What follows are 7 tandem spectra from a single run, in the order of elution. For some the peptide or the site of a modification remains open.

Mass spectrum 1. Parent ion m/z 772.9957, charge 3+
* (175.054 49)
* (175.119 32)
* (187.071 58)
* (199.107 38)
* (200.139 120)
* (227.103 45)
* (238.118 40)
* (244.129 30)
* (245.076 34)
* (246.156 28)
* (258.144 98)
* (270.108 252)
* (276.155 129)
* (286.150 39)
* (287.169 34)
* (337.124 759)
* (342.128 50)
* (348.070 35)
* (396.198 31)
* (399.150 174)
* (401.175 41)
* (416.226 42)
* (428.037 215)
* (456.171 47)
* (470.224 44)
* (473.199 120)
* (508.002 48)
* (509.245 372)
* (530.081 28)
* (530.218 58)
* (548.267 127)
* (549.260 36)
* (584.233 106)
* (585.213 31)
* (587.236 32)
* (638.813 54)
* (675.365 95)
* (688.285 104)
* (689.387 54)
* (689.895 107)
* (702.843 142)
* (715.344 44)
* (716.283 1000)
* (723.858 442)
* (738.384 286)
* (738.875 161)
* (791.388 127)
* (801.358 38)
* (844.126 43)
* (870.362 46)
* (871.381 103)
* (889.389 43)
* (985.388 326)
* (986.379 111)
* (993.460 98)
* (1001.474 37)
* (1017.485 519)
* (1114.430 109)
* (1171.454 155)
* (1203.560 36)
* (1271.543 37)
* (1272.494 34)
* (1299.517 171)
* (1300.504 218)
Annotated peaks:
ion	m/z
y(2) +EK	276.16
y(5) +GSQ	548.27
y(7) +DK	791.39
y(7)^2	396.20
y(9) +PE	1017.49
y(9)^2	509.25
y(11) +GQ(deam)	1203.56
y(15)^2	801.36
b(2) +RE	286.15
b(3) +D	401.18
b(4) +E	530.22
b(5) +G	587.24
b(6) +E	716.28
b(8) +PG	870.36
b(9) +D	985.39
b(10) +E	1114.43
b(11) +G	1171.45
b(12) +Q(deam)	1300.50
y(2)-18	258.14
a(6)	688.29
a(12)	1272.49
int EG	187.07
int EP-28	199.11
int EP	227.10
int DK	244.13
int ED	245.08
int PGD	270.11
int PED	342.13
int EPGD	399.15
int PGDEG	456.17
int PEDK	470.22
int PGDEGQ(deam)	585.21
Suggested sequence: REDEGEPGDEGQ(deam)PEDKGSQEK, probable, 85%; alternatively REDEGEPGDEGQPEDKGSQEK at M+1, unlikely, 15%
The extra dalton could be deamidation or an isotope peak.
Intensity explained: 54%
Protein's organism: Macaca mulatta

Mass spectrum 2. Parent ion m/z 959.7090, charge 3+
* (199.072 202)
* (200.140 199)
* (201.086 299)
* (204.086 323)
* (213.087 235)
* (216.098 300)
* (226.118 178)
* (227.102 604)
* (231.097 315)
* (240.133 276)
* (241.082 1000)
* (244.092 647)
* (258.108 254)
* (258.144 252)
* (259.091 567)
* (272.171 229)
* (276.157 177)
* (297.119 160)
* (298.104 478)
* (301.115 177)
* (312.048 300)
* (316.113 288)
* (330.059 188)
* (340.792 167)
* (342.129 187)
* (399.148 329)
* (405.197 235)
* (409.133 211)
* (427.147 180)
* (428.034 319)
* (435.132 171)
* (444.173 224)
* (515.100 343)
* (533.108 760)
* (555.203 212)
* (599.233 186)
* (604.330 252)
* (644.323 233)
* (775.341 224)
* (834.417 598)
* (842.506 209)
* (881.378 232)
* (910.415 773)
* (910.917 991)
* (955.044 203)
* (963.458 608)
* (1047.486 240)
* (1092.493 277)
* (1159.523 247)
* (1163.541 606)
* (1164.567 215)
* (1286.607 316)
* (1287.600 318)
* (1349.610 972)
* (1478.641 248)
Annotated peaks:
ion	m/z
y(2) +EK	276.16
y(3) +E	405.20
y(5) +AK	604.33
y(7) +TE	834.42
y(8) +E	963.46
y(9) +E	1092.49
y(10) +A	1163.54
y(12) +GE	1349.61
y(13) +E	1478.64
y(14)^2 +A	775.34
b(2) +EE	259.09
b(3) +G	316.11
y(2)-18	258.14
y(16)-98^2	881.38
b(2)-18	241.08
b(3)-18	298.10
b(4)-18	427.15
b(5)-18	555.20
a(2)	231.10
int AK	200.14
int EA	201.09
int EQ	258.11
int EGEQ	444.17
Suggested sequence: EEGEQEEGET(ph)EAEGEAEETEAKEEK at M+1, confident, 99%
Intensity explained: 46%
Protein's organism: Macaca mulatta

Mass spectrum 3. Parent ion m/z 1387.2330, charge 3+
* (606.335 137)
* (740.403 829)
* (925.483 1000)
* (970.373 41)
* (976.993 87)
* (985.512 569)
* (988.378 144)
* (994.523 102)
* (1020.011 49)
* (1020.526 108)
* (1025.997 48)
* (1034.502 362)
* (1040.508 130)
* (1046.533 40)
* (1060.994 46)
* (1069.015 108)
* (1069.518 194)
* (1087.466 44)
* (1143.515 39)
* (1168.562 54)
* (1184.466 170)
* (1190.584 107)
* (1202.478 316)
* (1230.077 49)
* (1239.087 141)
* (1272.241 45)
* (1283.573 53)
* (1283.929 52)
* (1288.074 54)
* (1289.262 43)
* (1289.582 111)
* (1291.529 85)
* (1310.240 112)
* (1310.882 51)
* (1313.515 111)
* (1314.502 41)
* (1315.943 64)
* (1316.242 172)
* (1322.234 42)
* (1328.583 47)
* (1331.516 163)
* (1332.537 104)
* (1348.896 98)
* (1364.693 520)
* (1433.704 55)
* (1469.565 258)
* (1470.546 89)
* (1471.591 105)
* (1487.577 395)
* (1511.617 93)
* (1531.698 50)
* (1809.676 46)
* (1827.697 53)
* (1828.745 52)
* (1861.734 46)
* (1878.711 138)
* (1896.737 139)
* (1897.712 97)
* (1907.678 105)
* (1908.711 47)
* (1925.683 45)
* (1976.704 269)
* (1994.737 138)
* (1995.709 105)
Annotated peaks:
ion	m/z
y(7)	740.40
y(9) +GQ	925.48
y(10) +D	1040.51
y(11) +Q	1168.56
y(13) +PV	1364.69
y(14) +S(ph)	1531.70
y(19)^2	1034.50
y(23)^2	1288.07
b(8)	988.38
b(9) +V	1087.47
b(10) +D	1202.48
b(11) +E	1331.52
b(16)	1925.68
y(14)-98	1433.70
y(19)-98^2	985.51
y(19)-17^2	1026.00
y(20)-98^2	1069.02
y(23)-98^2	1239.09
b(8)-18	970.37
b(10)-18	1184.47
b(11)-18	1313.52
b(11)-17	1314.50
b(13)-98	1487.58
b(16)-98	1827.70
b(16)-18	1907.68
b(17)-98	1994.74
b(26)-98^2	1511.62
y(20)-98^2 iso1	1069.52
Suggested sequence: EEVDEDRDVDESS(ph)PQDS(ph)PPSRVS(ph)PVQDGQPPQTAAR, likely, 80%; alternatively EEVDEDRDVDESS(ph)PQDS(ph)PPS(ph)RVSPVQDGQPPQTAAR, unlikely, 5%; alternatively other, unlikely, 15%
Positional isomers that this scan does not fully resolve.

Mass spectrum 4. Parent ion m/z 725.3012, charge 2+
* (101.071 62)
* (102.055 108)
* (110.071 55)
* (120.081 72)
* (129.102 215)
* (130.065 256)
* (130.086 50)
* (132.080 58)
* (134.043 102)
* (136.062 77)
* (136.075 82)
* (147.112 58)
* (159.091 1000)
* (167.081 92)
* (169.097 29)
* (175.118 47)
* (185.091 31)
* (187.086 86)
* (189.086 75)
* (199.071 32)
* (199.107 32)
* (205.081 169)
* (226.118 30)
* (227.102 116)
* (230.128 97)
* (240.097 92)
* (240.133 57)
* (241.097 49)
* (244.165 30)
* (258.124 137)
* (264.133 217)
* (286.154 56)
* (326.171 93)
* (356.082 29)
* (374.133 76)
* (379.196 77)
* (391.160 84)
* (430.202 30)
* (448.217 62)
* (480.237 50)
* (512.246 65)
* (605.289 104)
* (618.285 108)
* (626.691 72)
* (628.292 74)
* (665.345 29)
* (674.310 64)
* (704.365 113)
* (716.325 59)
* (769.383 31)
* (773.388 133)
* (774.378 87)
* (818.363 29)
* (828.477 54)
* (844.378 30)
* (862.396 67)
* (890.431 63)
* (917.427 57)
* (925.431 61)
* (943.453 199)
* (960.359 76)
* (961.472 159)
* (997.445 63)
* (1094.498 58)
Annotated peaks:
ion	m/z
y(1) +D	134.04
y(2) +A	205.08
y(3) +W	391.16
y(6) +PEV	716.33
y(9) +PPS	997.45
y(10) +P	1094.50
b(2) +ST	189.09
b(3) +S(ph)	356.08
b(9)	960.36
b(9)-98	862.40
b(10)-98	961.47
int PEV	326.17
int PPPS	379.20
int PEVW	512.25
int PPPSPE	605.29
Imm-E	102.06
Imm-W	159.09
Suggested sequence: STS(ph)PPPSPEVWAD, probable, 85%; alternatively STSPPPS(ph)PEVWAD, unlikely, 5%
Positional isomers that this scan does not fully resolve.
Intensity explained: 40%
Termini: one end was not made by the enzyme

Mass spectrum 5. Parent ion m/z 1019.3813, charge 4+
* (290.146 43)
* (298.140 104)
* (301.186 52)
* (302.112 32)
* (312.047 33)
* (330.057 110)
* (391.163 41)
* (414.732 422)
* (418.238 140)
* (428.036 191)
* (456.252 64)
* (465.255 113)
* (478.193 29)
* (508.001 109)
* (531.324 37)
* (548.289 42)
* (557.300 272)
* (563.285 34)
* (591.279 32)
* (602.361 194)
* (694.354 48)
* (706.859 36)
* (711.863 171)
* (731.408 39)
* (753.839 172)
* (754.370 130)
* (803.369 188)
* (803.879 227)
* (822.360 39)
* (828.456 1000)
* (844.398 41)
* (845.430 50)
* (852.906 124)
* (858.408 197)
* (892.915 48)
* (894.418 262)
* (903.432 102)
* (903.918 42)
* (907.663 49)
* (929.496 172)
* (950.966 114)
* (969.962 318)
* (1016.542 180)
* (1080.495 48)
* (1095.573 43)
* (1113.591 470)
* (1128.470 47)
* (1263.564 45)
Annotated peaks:
ion	m/z
y(2) +DR	290.15
y(3) +K	418.24
y(4) +I	531.32
y(5) +A	602.36
y(6) +E	731.41
y(7) +P	828.46
y(7)^2	414.73
y(8) +T	929.50
y(8)^2	465.26
y(9) +S	1016.54
y(10) +P	1113.59
y(10)^2	557.30
y(14)^2	822.36
b(4)	391.16
b(5) +S	478.19
b(6) +L	591.28
y(8)-18^2	456.25
y(10)-18	1095.57
y(10)-18^2	548.29
a(6)	563.29
int PEA	298.14
Suggested sequence: GFADSLEQTNHEKDS(ph)ES(ph)S(ph)NDDTS(ph)FPSTPEAIKDR, unlikely, 15%; alternatively GFADSLEQT(ph)NHEKDS(ph)ESS(ph)NDDTS(ph)FPSTPEAIKDR, unlikely, 10%; alternatively GFADSLEQT(ph)NHEKDS(ph)ES(ph)SNDDTS(ph)FPSTPEAIKDR, unlikely, 10%; alternatively GFADSLEQT(ph)NHEKDSES(ph)S(ph)NDDTS(ph)FPSTPEAIKDR, unlikely, 5%; alternatively other, possible, 60%
Positional isomers that this scan does not fully resolve.

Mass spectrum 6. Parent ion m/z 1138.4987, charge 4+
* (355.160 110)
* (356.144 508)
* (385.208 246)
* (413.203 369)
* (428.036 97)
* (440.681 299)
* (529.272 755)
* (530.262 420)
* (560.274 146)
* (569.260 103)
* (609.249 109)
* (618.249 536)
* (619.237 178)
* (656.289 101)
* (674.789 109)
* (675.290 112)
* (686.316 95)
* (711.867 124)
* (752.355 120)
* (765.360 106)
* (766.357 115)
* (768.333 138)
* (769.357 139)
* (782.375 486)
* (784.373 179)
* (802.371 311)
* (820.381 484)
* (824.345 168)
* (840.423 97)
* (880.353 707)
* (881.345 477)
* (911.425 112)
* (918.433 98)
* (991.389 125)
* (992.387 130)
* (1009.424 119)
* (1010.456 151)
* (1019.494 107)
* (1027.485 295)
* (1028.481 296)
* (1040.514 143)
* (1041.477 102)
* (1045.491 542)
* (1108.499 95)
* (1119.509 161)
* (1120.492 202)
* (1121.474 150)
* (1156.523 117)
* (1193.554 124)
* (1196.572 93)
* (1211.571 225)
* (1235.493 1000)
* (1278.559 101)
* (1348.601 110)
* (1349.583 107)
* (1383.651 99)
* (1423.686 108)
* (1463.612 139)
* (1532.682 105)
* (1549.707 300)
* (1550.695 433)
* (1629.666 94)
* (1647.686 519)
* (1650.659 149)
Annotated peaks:
ion	m/z
y(4)	529.27
y(7) +PSS(ph)	880.35
y(7)^2	440.68
y(10) +PEE	1235.49
y(10)^2	618.25
y(11)^2 +L	674.79
y(12) +D	1463.61
y(14) +PS	1647.69
y(14)^2	824.35
b(7)	820.38
b(9) +PQ	1045.49
y(7)-98	782.38
y(8)-98	911.43
y(8)-18	991.39
y(10)-98^2	569.26
y(10)-18^2	609.25
y(14)-98	1549.71
y(14)-18	1629.67
b(7)-18	802.37
b(9)-18	1027.49
b(11)-98	1211.57
int EPQ	355.16
int PEE	356.14
int PSDL	413.20
y(11)^2 iso1	675.29
y(8)-18 iso1	992.39
b(9)-18 iso1	1028.48
Suggested sequence: EFQTGKEPQPS(ph)PPAQETGYSTLAQSYPSDLPEEPSS(ph)PQER at M+1, possible, 55%; alternatively EFQTGKEPQPS(ph)PPAQETGYSTLAQSYPSDLPEEPS(ph)SPQER at M+1, unlikely, 10%; alternatively EFQTGKEPQPSPPAQETGYS(ph)TLAQSYPSDLPEEPSS(ph)PQER at M+1, unlikely, 5%; alternatively other, unlikely, 30%
Positional isomers that this scan does not fully resolve.

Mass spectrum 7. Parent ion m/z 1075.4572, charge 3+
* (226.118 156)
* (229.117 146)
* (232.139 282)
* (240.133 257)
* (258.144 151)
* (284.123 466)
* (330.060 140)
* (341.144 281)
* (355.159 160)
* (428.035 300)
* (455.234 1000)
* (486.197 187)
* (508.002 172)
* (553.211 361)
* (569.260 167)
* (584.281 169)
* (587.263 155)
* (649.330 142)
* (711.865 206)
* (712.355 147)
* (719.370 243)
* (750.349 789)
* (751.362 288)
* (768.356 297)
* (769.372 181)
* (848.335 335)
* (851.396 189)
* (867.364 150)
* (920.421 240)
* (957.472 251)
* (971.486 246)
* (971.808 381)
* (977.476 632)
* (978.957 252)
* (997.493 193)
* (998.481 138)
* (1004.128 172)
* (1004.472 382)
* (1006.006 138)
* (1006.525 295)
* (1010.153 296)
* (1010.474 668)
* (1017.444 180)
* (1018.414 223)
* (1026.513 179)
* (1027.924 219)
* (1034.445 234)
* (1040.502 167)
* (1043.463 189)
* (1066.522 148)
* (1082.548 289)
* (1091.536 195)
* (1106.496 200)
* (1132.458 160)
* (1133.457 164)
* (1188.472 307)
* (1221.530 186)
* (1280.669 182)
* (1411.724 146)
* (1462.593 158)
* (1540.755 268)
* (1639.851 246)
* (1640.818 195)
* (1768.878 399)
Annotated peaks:
ion	m/z
y(2) +GR	232.14
y(5) +PGS(ph)	553.21
b(9)	957.47
b(12) +PLL	1280.67
b(13) +M	1411.72
b(14) +E	1540.76
b(15) +V	1639.85
b(16) +E	1768.88
b(18)^2 +KN	1006.01
y(5)-98	455.23
y(6)-98	584.28
y(8)-98	768.36
y(8)-18	848.34
b(4)-18	355.16
b(18)-17^2	997.49
b(19)-98^2	1040.50
int EPG	284.12
Suggested sequence: EAATLEGERPLLMEVEKNS(ph)T(ph)PSEPGS(ph)GR, possible, 55%; alternatively EAATLEGERPLLMEVEKNS(ph)TPS(ph)EPGS(ph)GR, unlikely, 15%; alternatively EAATLEGERPLLMEVEKNST(ph)PS(ph)EPGS(ph)GR, unlikely, 15%
Positional isomers that this scan does not fully resolve.

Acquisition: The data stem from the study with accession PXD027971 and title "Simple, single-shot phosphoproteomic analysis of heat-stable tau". The study covers Macaca mulatta and Rattus norvegicus. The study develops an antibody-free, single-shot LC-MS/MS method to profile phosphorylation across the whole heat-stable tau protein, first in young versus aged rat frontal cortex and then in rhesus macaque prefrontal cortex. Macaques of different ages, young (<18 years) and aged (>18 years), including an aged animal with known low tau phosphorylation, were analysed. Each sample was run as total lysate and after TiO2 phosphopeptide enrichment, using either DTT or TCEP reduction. Sample details: material: dorsolateral prefrontal cortex; time: 28.6 years of age; age group: aged; extract: heat-stable fraction, TiO2 phosphopeptide enrichment. Enzyme used for proteolysis: trypsin. Spectra from Q Exactive.